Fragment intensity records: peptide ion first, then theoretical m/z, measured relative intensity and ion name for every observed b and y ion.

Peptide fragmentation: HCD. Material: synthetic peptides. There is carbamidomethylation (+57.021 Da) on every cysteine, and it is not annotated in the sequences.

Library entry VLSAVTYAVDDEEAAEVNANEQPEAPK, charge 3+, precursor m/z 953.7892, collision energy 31
147.113 26% = y1,
213.160 14% = b2,
244.166 91% = y2,
300.192 5% = b3,
315.203 33% = y3,
335.182 8% = y6²⁺,
371.229 37% = b4,
444.245 8% = y4,
470.297 7% = b5,
541.298 100% = y5,
598.799 1% = y11²⁺,
669.357 2% = y6,
734.357 5% = y14²⁺,
734.408 15% = b7,
798.399 18% = y7,
798.879 3% = y15²⁺,
805.445 20% = b8,
912.442 24% = y8,
983.479 13% = y9,
1019.541 1% = b10,
1063.480 6% = y20²⁺,
1097.522 42% = y10,
1134.568 4% = b11,
1195.535 1% = y22²⁺,
1196.591 18% = y11,
1263.610 1% = b12,
1325.633 17% = y12,
1392.653 5% = b13,
1396.670 5% = y13,
1463.690 8% = b14,
1467.707 7% = y14,
1534.727 1% = b15

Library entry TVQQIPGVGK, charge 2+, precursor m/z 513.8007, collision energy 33
147.113 32% = y1,
201.123 19% = b2,
204.134 100% = y2,
303.203 28% = y3,
329.182 8% = b3,
360.224 29% = y4,
457.241 6% = b4,
570.325 13% = b5

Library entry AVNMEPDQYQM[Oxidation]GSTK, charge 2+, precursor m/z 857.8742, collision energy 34
147.113 10% = y1,
171.113 33% = b2,
248.160 7% = y2,
285.156 100% = b3,
392.214 14% = y4,
416.196 14% = b4,
539.249 15% = y5,
545.239 5% = b5,
585.758 14% = y10²⁺,
650.280 4% = y11²⁺,
667.308 8% = y6,
830.371 12% = y7,
958.430 11% = y8,
1073.457 8% = y9,
1170.510 98% = y10,
1299.552 16% = y11,
1430.593 4% = y12